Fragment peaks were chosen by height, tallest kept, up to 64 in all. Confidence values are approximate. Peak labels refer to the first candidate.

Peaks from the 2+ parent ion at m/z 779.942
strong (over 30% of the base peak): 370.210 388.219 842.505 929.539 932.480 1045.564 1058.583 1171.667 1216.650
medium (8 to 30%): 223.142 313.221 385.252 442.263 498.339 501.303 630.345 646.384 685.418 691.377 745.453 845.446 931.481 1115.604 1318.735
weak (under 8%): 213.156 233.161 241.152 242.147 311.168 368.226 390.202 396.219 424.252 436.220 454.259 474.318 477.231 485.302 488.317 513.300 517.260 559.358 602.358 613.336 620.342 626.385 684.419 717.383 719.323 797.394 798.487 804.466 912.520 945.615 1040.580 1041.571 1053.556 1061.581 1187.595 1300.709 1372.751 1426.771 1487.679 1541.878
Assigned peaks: 488.32: y4; 559.36: y5; 646.38: y6; 745.45: y7; 842.51: y8; 929.54: y9; 1058.58: y10; 1171.67: y11; 1318.74: y12; 241.15: b2; 388.22: b3; 501.30: b4; 630.35: b5; 717.38: b6; 912.52: y9-NH3; 1040.58: y10-H2O; 1041.57: y10-NH3; 1300.71: y12-H2O; 223.14: b2-H2O; 370.21: b3-H2O; 1053.56: b10-H2O; 213.16: a2; 390.20: internal FIE; 477.23: internal FIES
Best candidate: (+26.02)-ITFIESPVSAVITR [high, 85%]
Bond coverage: 9 of 13; Taxon: Mus musculus; Order taken from the database: I1-T2, V11-R14

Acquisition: Species sampled: Mus musculus. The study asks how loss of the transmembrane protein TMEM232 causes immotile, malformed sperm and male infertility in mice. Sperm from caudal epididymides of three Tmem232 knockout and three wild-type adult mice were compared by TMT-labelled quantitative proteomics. Experimental condition: material: sperm from caudal epididymis; time: 8 weeks old; multiplexed genotypes: Tmem232 knockout and wild type. Enzymatic digestion was performed using trypsin. The spectra were recorded on timsTOF Pro. Where isotope peaks gave a fragment's charge, it was converted to its singly charged m/z.